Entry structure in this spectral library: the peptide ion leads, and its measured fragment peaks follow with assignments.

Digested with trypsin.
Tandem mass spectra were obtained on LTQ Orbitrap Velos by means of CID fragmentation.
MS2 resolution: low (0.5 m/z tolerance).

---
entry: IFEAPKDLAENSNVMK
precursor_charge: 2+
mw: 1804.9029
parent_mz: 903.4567
productMz: [390.21,461.13,525.39,578.40,615.17,625.01,635.21,658.51,673.56,674.41,692.43,693.42,706.71,708.94,764.75,765.50,773.57,790.62,801.42,802.45,803.43,821.44,822.45,838.56,847.09,848.00,875.55,876.69,885.67,886.42,887.07,890.83,892.49,893.50,894.64,895.49,951.53,952.46,985.64,1004.61,1005.56,1006.60,1068.48,1114.64,1115.61,1120.55,1121.54,1132.41,1136.84,1171.63,1228.66,1229.76,1247.73,1248.73,1249.58,1328.74,1329.70,1345.75,1346.73,1347.69,1416.76,1417.80,1528.76,1529.77]
h: [0.121,0.122,0.131,0.119,0.094,0.163,0.117,0.103,0.786,0.143,0.231,0.139,0.118,0.718,0.465,0.272,0.310,0.100,0.193,0.088,0.085,0.213,0.173,0.084,0.303,0.088,0.092,0.088,0.238,0.179,0.220,0.085,0.291,0.177,0.264,0.105,0.100,0.102,0.129,0.126,0.299,0.192,0.161,0.222,0.104,0.329,0.245,0.171,0.101,0.140,0.094,0.161,0.301,0.235,0.096,0.131,0.098,1.000,0.800,0.330,0.098,0.103,0.165,0.154]
annotation: ["b3",null,null,"y5",null,"y11 2+",null,"a6 or b12 2+","y12 2+",null,"y6",null,null,"y13 2+",null,null,"y14 2+",null,"b7","b7 M+1",null,"y7",null,null,"y15 2+",null,null,null,null,null,null,null,"y8","y8 M+1","precursor-H2O 2+",null,null,null,"b9",null,"y9","y9 M+1",null,"b10","b10 M+1","y10","y10 M+1",null,null,null,"b11",null,null,"y11","y11 M+1","y12-NH3","y12-NH3 M+1","y12","y12 M+1",null,"y13","y13 M+1","b14 or y14-NH3",null]
ID confidence: 99%

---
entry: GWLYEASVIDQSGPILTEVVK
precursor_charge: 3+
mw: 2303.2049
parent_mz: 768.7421
productMz: [244.14,357.22,449.94,474.39,478.72,520.43,522.13,575.45,576.37,585.84,586.45,634.61,643.59,649.23,675.62,686.20,688.41,689.58,690.87,694.87,700.17,704.06,720.39,721.56,749.73,750.70,756.88,784.26,793.26,801.58,807.50,808.71,809.73,819.78,828.48,829.11,865.88,884.28,888.63,889.50,893.24,898.70,899.69,906.56,907.53,916.70,955.69,956.73,965.93,966.71,974.81,975.69,1001.54,1002.66,1019.53,1020.60,1022.36,1031.00,1031.71,1042.68,1043.73,1079.89,1080.64,1406.80]
h: [0.092,0.144,0.391,0.093,0.093,0.142,0.104,0.265,0.084,0.131,0.076,0.115,0.572,0.117,0.194,0.091,0.423,0.083,0.117,0.093,1.000,0.134,0.378,0.126,0.678,0.097,0.115,0.117,0.391,0.083,0.271,0.091,0.077,0.129,0.270,0.105,0.192,0.162,0.303,0.085,0.505,0.663,0.212,0.372,0.183,0.085,0.537,0.210,0.273,0.107,0.809,0.110,0.168,0.091,0.386,0.198,0.173,0.225,0.306,0.323,0.097,0.257,0.078,0.112]
annotation: ["b2","b3","y8 2+","y4",null,"b4","y10 2+","y5","y5 M+1","y11 2+",null,"y12-H2O 2+","y12 2+",null,"b12 2+",null,"y6","y6 M+1",null,null,"y13 2+","b13 2+","b6","b6 M+1","y14 2+",null,null,null,"y15 2+","y7","b7",null,null,null,"y16 2+",null,"b16 2+",null,null,null,"y17 2+","y8","y8 M+1","b8","b8 M+1",null,"y9","y9 M+1",null,null,"y18 2+",null,"b9-H2O","b9-H2O M+1","b9","b9 M+1",null,null,null,"y10","y10 M+1","b20 2+",null,"b13"]
ID confidence: 99%

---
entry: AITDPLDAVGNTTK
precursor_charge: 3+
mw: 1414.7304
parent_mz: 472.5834
productMz: [175.14,185.03,242.09,310.20,326.16,345.58,355.06,358.16,363.59,383.22,384.25,385.19,390.17,394.20,399.29,400.61,401.24,403.23,409.16,410.26,411.22,412.10,413.17,415.02,419.17,425.92,427.18,428.23,429.26,430.75,434.64,436.05,437.18,438.23,439.64,444.34,448.76,450.14,451.31,454.14,455.18,456.27,460.57,463.01,463.91,498.29,508.39,520.24,521.24,591.41,607.49,608.34,611.38,616.41,619.40,634.75,635.52,690.48,712.36,726.39,779.44,797.39,798.46,805.46]
h: [0.041,0.060,0.055,0.091,0.037,0.108,0.032,0.034,0.040,0.035,0.035,0.074,0.036,0.036,0.199,0.033,0.051,0.088,0.040,0.037,0.041,0.079,0.088,0.038,0.032,0.186,0.045,0.036,0.050,0.072,0.041,0.060,0.098,0.134,0.255,0.033,0.588,0.041,0.043,0.285,0.374,0.138,0.158,0.136,0.066,0.038,0.044,1.000,0.102,0.039,0.122,0.039,0.082,0.378,0.163,0.065,0.075,0.047,0.051,0.108,0.044,0.349,0.059,0.066]
annotation: [null,null,null,"y6 2+",null,"y7 2+",null,null,null,"b4-H2O",null,null,null,null,"b8 2+",null,"b4","y8 2+",null,null,null,null,null,null,null,null,null,null,null,null,null,null,null,null,null,null,"b9 2+",null,null,null,null,null,null,null,null,"b5","y10 2+","y5","y5 M+1",null,"y12-H2O 2+",null,"b6","y12 2+","y6",null,null,"y7",null,"b7","b8-H2O","b8","b8 M+1","y8"]
ID confidence: 99%

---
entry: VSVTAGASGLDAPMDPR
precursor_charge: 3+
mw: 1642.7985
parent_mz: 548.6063
productMz: [260.10,261.11,272.11,308.06,344.14,418.05,418.82,422.27,453.83,458.27,476.44,478.07,481.49,491.27,509.75,512.06,514.46,515.43,518.16,520.55,521.37,525.65,526.53,529.63,530.38,531.34,532.39,534.63,536.59,539.06,539.95,564.02,586.36,593.50,594.44,608.47,615.31,616.32,629.47,649.57,654.76,655.59,673.22,677.62,686.67,687.42,691.19,692.68,693.54,699.52,708.51,716.55,729.15,730.13,730.92,749.58,801.37,834.64,835.50,836.47,837.53,958.54,963.57,1029.44]
h: [0.183,0.083,0.209,0.124,0.094,0.695,0.318,0.078,0.371,0.068,0.134,0.075,0.085,0.082,0.085,0.068,0.081,0.256,0.079,0.080,0.080,0.129,0.097,0.122,0.195,0.209,0.076,0.067,0.111,0.377,0.337,0.069,0.138,0.259,0.070,0.118,0.528,0.106,0.082,0.075,0.147,0.103,0.088,0.125,0.145,0.082,0.069,0.797,0.173,0.068,0.080,0.608,0.343,1.000,0.109,0.101,0.085,0.195,0.437,0.244,0.067,0.096,0.077,0.089]
annotation: [null,null,"y2",null,null,null,null,"b10 2+",null,"b5",null,null,null,null,null,null,null,"b12 2+ or b6","y4",null,null,null,null,"y10 2+",null,null,null,null,null,null,null,"b13 2+","b7",null,null,null,"y5","y5 M+1","y13 2+ or b14 2+",null,null,null,"b8",null,null,null,null,null,null,null,null,null,"y15 2+",null,null,null,"y7",null,null,null,null,"b11",null,"b12"]
ID confidence: 99%